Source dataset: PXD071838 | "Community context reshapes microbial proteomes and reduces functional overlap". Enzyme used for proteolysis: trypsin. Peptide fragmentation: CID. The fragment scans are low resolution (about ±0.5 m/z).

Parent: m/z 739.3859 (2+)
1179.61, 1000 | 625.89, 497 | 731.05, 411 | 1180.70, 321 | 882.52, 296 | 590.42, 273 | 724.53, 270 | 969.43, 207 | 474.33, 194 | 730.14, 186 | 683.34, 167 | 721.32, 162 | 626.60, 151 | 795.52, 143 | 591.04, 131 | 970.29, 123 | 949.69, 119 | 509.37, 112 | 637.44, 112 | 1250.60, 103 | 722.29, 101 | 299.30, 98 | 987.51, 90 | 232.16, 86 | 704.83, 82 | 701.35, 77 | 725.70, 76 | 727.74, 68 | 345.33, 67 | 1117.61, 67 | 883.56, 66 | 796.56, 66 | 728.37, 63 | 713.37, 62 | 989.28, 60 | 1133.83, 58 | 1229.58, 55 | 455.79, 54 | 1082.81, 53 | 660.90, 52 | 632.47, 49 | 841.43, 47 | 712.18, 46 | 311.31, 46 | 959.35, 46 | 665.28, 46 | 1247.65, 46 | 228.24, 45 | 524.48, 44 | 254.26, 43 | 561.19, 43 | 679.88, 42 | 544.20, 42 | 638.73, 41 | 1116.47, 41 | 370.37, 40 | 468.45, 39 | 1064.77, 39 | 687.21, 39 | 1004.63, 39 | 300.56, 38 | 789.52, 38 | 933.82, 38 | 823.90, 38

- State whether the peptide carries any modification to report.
  No, there is none to report.

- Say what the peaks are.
  232.16 y2; 345.33 y3; 474.33 y4; 637.44 y5; 724.53 y6; 795.52 y7; 882.52 y8; 969.43 y9; 1179.61 y11; 590.42 y11^2; 1250.60 y12; 625.89 y12^2; 228.24 b2; 299.30 b3; 509.37 b5; 683.34 b7; 841.43 b9; 1004.63 b10; 665.28 b7-18; 987.51 b10-17; 1116.47 b11-17; 1229.58 b12-17; 725.70 y6 M+1; 796.56 y7 M+1; 883.56 y8 M+1; 970.29 y9 M+1; 1180.70 y11 M+1

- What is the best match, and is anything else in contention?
  INAPLSSASYELGR (99%)

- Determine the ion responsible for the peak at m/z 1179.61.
  m/z 1179.61 is assigned as y11, that is, the last 11 residues (PLSSASYELGR), charge 1+.